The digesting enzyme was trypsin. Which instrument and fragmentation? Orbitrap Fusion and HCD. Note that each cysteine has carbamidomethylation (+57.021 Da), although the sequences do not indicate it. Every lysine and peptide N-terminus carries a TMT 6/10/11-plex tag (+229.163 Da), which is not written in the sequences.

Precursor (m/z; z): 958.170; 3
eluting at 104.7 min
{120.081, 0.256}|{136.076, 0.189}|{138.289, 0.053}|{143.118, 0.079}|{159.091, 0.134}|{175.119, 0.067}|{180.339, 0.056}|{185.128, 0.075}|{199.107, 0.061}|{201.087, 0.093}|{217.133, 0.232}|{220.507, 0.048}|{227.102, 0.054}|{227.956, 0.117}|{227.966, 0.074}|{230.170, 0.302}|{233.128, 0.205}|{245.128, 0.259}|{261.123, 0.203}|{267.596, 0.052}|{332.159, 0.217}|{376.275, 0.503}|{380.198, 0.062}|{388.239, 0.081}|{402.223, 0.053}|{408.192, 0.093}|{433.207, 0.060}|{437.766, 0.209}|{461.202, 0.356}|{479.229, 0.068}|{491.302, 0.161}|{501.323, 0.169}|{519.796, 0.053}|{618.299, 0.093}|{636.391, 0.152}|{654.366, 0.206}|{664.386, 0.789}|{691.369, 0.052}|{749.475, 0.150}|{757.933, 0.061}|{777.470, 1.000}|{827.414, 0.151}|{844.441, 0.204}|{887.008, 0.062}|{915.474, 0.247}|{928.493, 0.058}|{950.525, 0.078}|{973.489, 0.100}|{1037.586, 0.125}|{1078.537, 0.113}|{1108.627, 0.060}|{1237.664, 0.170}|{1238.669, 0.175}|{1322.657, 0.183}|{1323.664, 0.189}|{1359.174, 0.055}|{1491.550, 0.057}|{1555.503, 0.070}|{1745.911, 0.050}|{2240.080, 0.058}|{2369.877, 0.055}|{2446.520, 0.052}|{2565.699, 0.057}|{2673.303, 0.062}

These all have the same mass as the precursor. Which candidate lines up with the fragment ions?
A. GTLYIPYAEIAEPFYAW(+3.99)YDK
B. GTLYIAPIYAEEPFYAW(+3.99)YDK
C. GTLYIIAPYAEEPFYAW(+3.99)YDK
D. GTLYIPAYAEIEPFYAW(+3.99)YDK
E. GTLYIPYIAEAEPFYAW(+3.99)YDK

A, which is GTLYIPYAEIAEPFYAW(+3.99)YDK. Ion matches (b and y): 14 for A, 11 for B, 11 for C, 12 for D and 12 for E.

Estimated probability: 90%
Matched peaks:
y1 +K 376.275
y2 +D 491.302
y3 +Y 654.366
y4 +W(+3.99) 844.441
y5 +A 915.474
y6 +Y 1078.537
y8 +PF 1322.657
b2 +GT 388.239
b3 +L 501.323
b4 +Y 664.386
b5 +I 777.470
b7 +PY 1037.586
b8 +A 1108.627
b9 +E 1237.664
y4-NH3 827.414
a4 636.391
a5 749.475
int(IA) 185.128
int(EP-CO) 199.107
int(AE) 201.087
int(PF-CO) 217.133
int(EP) 227.102
int(PY-CO) 233.128
int(PF) 245.128
int(PY) 261.123
int(PYA) 332.159
int(PFY) 408.192
int(PYAE) 461.202
int(PFYA) 479.229
F immonium 120.081
Y immonium 136.076
W immonium 159.091
cleaved tag 230.170
b9 iso1 1238.669
y8 iso1 1323.664